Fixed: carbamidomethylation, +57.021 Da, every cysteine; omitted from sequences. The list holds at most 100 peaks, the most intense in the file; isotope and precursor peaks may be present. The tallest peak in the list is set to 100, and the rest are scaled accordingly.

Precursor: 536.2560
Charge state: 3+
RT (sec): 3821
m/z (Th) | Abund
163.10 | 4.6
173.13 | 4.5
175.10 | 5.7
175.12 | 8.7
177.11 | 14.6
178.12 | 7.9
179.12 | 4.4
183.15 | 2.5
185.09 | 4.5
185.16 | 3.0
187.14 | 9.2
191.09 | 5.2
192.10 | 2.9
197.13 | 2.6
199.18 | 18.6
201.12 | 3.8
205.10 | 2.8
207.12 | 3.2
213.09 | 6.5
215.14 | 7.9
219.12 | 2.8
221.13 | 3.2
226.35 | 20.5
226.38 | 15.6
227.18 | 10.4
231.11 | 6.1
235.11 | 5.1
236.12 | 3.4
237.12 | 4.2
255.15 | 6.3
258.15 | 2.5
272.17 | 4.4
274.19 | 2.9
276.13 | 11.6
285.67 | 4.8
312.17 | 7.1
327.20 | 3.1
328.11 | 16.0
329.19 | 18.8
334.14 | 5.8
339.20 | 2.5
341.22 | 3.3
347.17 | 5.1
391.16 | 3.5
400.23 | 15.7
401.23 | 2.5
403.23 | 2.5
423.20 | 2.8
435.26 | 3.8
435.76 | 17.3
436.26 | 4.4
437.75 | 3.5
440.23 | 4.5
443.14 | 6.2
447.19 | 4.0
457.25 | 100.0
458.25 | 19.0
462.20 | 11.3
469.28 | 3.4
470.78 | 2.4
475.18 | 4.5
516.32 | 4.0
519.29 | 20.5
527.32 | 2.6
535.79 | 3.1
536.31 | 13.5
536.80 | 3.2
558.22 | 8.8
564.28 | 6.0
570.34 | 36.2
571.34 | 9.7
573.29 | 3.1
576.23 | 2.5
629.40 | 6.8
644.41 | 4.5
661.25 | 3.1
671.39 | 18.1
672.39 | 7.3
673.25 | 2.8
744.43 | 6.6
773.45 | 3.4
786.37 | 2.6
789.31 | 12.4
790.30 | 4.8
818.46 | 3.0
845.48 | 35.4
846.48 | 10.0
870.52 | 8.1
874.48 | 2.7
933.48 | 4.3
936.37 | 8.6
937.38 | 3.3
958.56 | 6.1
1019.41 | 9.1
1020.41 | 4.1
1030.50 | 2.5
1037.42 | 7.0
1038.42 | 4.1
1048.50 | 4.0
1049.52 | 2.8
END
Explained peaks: [(175.12, "y1"), (185.09, "internal DP-CO"), (187.14, "internal TL-CO"), (197.13, "internal TL-H2O"), (205.10, "internal GF"), (213.09, "internal DP"), (215.14, "internal TL"), (255.15, "y2-NH3"), (272.17, "y2"), (276.13, "b3"), (285.67, "y6++"), (312.17, "y3-NH3"), (328.11, "internal DPD"), (329.19, "y3"), (334.14, "internal FAD"), (347.17, "b4"), (391.16, "internal GFAD"), (400.23, "y4"), (401.23, "y4 M+1"), (440.23, "y5-NH3"), (443.14, "internal DPDD"), (457.25, "y5"), (458.25, "y5 M+1"), (462.20, "b5"), (475.18, "internal PDDF"), (564.28, "y11-H2O++"), (570.34, "y6"), (571.34, "y6 M+1"), (573.29, "y11++"), (576.23, "internal PDDFT"), (671.39, "y7"), (672.39, "y7 M+1"), (789.31, "b8"), (790.30, "b8 M+1"), (818.46, "y8"), (933.48, "y9"), (936.37, "b9"), (937.38, "b9 M+1"), (1019.41, "b10-H2O"), (1020.41, "b10-H2O M+1"), (1030.50, "y10-H2O"), (1037.42, "b10"), (1038.42, "b10 M+1"), (1048.50, "y10")]
Best hit: AGFADPDDFTLGAGPR 99%
Modifications: none | Calculated monoisotopic mass: 1605.7423 Da | Intensity explained: 55% | Backbone bonds with an ion: 13 of 15 | Protein: Protein FAM83H (FAM83H, Q6ZRV2) | Precursor neutral mass: 1605.746 Da | Order taken from the database: A1-F3

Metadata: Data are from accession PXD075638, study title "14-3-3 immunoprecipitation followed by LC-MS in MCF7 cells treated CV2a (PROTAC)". The sample analysed here came from Homo sapiens. Protein cleavage by trypsin. Mass spectrometer: Orbitrap Exploris 480. Fragmentation method: HCD.